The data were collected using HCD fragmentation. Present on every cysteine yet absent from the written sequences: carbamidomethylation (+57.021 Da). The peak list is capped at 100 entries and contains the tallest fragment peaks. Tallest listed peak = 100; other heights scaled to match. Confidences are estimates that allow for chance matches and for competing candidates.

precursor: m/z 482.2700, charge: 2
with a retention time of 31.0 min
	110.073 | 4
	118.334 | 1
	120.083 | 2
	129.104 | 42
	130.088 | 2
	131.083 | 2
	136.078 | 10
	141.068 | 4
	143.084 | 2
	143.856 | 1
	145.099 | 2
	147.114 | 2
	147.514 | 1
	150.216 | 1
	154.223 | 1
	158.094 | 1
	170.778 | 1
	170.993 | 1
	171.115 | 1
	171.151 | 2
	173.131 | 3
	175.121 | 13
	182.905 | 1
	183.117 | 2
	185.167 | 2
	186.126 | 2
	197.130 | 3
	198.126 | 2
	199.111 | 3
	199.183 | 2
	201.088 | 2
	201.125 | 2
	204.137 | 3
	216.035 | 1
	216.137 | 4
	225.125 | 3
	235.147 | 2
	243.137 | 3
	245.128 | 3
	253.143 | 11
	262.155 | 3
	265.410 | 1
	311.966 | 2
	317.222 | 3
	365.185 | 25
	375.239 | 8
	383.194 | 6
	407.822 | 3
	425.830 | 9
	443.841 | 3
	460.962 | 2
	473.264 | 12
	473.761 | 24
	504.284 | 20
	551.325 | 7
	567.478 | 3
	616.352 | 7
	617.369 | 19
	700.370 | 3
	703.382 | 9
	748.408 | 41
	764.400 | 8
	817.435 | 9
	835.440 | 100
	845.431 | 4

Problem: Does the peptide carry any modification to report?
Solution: No, none.

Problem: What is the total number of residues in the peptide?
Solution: It has 8 residues.

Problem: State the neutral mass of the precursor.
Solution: M = (m/z − 1.00728) × 2 = 962.525 Da.

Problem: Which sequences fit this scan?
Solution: KSMIEISR [confident]

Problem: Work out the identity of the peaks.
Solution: y1-NH3 = 158.094, IS-CO internal = 173.131, y1 = 175.121, IS-H2O internal = 183.117, b2-H2O = 198.126, b2-NH3 = 199.111, IS internal = 201.125, b2 = 216.137, IE-H2O internal = 225.125, IE internal = 243.137, y2-NH3 = 245.128, y2 = 262.155, y3 = 375.239, precursor-H2O 2+ = 473.264, precursor-NH3 2+ = 473.761, y4 = 504.284, y5 = 617.369, y6 = 748.408, y7-H2O = 817.435, y7 = 835.440

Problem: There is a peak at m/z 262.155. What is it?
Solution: The ion at m/z 262.155 is y2, corresponding to the last 2 residues (SR), charge 1+.

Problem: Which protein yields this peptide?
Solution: T-complex protein 1 subunit gamma (CCT3, P49368), residues 78 to 85.